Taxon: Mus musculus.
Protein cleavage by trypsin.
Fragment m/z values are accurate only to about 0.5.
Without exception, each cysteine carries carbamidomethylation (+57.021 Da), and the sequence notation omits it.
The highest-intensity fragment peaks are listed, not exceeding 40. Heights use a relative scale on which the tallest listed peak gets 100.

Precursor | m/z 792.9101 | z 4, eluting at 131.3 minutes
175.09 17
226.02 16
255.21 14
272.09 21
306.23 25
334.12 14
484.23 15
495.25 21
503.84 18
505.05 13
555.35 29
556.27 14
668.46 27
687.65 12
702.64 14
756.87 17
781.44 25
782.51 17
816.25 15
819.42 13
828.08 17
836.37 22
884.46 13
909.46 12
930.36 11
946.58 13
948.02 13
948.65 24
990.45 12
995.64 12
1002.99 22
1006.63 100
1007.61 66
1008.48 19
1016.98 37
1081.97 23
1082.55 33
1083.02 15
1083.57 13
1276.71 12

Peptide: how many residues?
Length: 25 residues.

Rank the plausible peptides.
FWLDRQKCEQFVEQHMPQLLALVPR (prob. 99%)

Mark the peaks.
y1 at 175.09, y2-NH3 at 255.21, y2 at 272.09, a2 at 306.23, b2 at 334.12, y4 at 484.23, y9^2 at 503.84, y5 at 555.35, y5+i at 556.27, y6 at 668.46, y7 at 781.44, y14^2 at 816.25, b12^2 at 819.42, y8 at 909.46, b14^2 at 948.02, y9 at 1006.63, y9+i at 1007.61, b16^2 at 1081.97

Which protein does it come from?
Pulmonary surfactant-associated protein B (Sftpb, P50405), residues 324 to 348.

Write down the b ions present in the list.
b2, b12, b14 and b16.